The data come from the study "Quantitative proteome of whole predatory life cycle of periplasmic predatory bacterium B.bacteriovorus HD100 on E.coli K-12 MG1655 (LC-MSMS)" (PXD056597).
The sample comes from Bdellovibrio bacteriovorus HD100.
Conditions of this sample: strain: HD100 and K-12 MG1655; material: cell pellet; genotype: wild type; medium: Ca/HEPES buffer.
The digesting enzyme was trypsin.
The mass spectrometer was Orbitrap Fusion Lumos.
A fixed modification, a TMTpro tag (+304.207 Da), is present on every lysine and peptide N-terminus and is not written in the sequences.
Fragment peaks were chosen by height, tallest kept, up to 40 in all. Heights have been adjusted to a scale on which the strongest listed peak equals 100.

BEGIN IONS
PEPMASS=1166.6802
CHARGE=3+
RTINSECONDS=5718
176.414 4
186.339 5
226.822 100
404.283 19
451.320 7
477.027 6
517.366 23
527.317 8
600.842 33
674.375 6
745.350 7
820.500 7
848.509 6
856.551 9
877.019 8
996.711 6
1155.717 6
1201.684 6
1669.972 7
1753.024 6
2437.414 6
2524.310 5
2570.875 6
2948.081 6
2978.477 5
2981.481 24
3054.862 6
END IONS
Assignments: 404.28 b1; 451.32 y1; 517.37 b2; 848.51 y10(2+); 856.55 b5; 877.02 y11(2+); 996.71 y3; 1753.02 y11
Call: VLPELTNEFLATLGGPSDLETLKK (90%)
Calculated mass: 3497.0214 Da
Matched intensity: 24%
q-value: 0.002
Organism: Bdellovibrio bacteriovorus
Residues whose order the peaks leave open: P3-L5, T6-L13, G15-T21, L22-K23